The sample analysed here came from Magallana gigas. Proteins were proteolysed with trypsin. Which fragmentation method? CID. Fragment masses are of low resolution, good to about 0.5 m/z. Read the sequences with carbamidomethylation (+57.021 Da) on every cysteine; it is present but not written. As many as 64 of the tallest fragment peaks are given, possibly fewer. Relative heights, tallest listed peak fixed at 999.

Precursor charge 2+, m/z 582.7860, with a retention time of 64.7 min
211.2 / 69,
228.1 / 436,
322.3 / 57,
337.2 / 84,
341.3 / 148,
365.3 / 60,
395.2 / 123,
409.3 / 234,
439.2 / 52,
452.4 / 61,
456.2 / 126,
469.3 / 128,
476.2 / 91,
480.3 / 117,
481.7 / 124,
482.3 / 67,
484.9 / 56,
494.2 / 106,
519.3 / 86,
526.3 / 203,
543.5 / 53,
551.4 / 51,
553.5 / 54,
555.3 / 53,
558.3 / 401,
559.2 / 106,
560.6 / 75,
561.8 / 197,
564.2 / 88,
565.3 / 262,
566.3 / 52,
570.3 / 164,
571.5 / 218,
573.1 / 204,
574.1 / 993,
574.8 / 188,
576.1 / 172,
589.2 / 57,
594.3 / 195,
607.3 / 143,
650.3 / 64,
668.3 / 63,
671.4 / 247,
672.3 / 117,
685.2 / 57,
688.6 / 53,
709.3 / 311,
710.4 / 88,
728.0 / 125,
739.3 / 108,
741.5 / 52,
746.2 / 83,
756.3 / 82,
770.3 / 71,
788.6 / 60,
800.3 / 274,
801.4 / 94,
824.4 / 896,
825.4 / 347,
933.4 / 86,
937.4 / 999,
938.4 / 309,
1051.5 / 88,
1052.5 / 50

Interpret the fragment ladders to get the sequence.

The 2+ precursor ion, m/z 582.7860, has neutral mass 1163.557 Da.

y series, C-terminal end first, starting from the mass of water plus a proton (19.018):
y2 322.3: +303.3 = possibly F + R, or M(+15.99) + R (order not shown)
y3 409.3: +87.0 = S
y4 480.3: +71.0 = A
y5 594.3: +114.0 = N
y6 709.3: +115.0 = D
y7 824.4: +115.1 = D
y8 937.4: +113.0 = L/I
y9 1051.5: +114.1 = N
Between the last y ion and the whole peptide (MH+): 113.1 = L/I

From a start of one proton (1.007), the b ions read from the N-terminal end:
b2 228.1: +227.1 = possibly A + R, or K/Q + V, or L/I + N (order not shown)
b3 341.3: +113.2 = L/I
b4 456.2: +114.9 = D
b6 685.2: +229.0 = possibly D + N, or K/Q + T (order not shown)
b7 756.3: +71.1 = A
(MH+ - H2O) less the final b ion: 390.3 = a stretch that the mass alone does not identify

What the steps support is LNLDDNAS[303.3 Da]; they leave the rest open. Any L could be I.

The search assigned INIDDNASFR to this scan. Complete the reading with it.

Gap 303.3 -> FR (303.170)
Calculated mass 1163.557 Da; observed 1163.557 Da.

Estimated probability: 0.99
Fragment ions: 211.2 (b(2)-NH3), 228.1 (b(2)), 322.3 (y(2)), 341.3 (b(3)), 409.3 (y(3)), 439.2 (b(4)-NH3), 456.2 (b(4)), 469.3 (y(8)²⁺), 480.3 (y(4)), 526.3 (y(9)²⁺), 574.1 (p-H2O²⁺), 594.3 (y(5)), 668.3 (b(6)-NH3), 685.2 (b(6)), 709.3 (y(6)), 710.4 (y(6) 13C), 739.3 (b(7)-NH3), 756.3 (b(7)), 824.4 (y(7)), 825.4 (y(7) 13C), 937.4 (y(8)), 938.4 (y(8) 13C), 1051.5 (y(9)), 1052.5 (y(9) 13C)